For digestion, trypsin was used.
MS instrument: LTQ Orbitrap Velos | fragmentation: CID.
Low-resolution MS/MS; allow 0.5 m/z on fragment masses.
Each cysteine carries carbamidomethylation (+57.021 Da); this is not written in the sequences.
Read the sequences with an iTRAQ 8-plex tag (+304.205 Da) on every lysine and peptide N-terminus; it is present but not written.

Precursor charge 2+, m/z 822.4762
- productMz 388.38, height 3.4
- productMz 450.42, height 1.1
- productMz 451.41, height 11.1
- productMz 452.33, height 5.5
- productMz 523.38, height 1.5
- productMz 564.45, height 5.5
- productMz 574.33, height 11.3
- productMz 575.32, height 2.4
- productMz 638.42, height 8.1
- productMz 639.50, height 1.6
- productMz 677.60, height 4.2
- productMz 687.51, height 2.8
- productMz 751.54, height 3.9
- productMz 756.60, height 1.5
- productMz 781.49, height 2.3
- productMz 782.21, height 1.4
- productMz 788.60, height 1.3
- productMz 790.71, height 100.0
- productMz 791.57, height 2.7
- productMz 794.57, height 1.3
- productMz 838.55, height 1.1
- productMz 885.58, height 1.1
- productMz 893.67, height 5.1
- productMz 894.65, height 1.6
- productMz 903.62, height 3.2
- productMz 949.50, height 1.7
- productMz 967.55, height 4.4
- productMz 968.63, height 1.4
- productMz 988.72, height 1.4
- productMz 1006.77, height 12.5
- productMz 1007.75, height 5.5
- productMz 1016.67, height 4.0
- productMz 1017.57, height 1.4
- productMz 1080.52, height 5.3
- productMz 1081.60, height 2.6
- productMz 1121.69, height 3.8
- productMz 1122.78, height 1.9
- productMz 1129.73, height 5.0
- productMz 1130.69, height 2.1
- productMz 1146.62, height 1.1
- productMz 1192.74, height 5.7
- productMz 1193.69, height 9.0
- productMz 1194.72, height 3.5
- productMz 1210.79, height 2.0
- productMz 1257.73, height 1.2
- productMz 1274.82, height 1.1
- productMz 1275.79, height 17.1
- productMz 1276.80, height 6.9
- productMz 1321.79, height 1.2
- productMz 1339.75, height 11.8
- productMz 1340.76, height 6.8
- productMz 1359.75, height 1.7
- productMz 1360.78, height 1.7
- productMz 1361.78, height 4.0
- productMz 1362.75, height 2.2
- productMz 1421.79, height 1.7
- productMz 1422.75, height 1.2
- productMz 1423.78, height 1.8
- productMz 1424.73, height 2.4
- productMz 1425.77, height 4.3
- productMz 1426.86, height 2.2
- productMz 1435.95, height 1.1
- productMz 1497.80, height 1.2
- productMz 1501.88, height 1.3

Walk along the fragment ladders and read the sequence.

Precursor m/z = 822.4762, charge = 2+, neutral mass = 1642.938 Da.

y-ion ladder, read starting at the C-terminus, from H2O plus a proton (19.018):
y1 451.41: +432.39 = K(+304.21)
y2 564.45: +113.04 = L/I
y3 677.60: +113.15 = L/I
y5 893.67: +216.07 = a gap that may be D + T, or E + S (this step gives no order)
y6 1006.77: +113.10 = L/I
y7 1121.69: +114.92 = D
y8 1192.74: +71.05 = A
The gap from the last y ion to the whole peptide (MH+) is 451.21, which corresponds to maybe F, or M(+15.99), after taking off the terminal +304.21

For the b series, read from the N-terminus and start from a proton (1.007):
b1 452.33: +451.32 = maybe F, or M(+15.99), after taking off the terminal +304.21
b(n) 638.42: +186.09 = a gap that may be W, or A + D, or E + G, or S + V (this step gives no order)
b(n) 751.54: +113.12 = L/I
b(n) 838.55: +87.01 = S
b(n) 967.55: +129.00 = E
b(n) 1080.52: +112.97 = L/I
b(n) 1193.69: +113.17 = L/I
From the last b ion to the whole peptide (MH+, less water): 432.24 = K(+304.21)

Reading, N- to C-terminus: (451.32 Da)ADLSELLK (unresolved stretches are given as masses). L is written for L/I.

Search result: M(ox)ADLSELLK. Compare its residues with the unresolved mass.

- (itraq8)-M(ox): calculated 451.241, observed 451.32
Whole peptide: calculated 1642.943 Da, measured 1642.938.

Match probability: 99%
Marked peaks:
  1006.77 y6
  451.41 y1
  1193.69 b8
  638.42 b3
  1192.74 y8
  452.33 b1
  1007.75 y6 M+1
  564.45 y2
  1080.52 b7
  893.67 y5
  967.55 b6
  677.60 y3
  751.54 b4
  1121.69 y7
  1194.72 b8 M+1
  1081.60 b7 M+1
  1122.78 y7 M+1
  894.65 y5 M+1
  639.50 b3 M+1
  968.63 b6 M+1
  838.55 b5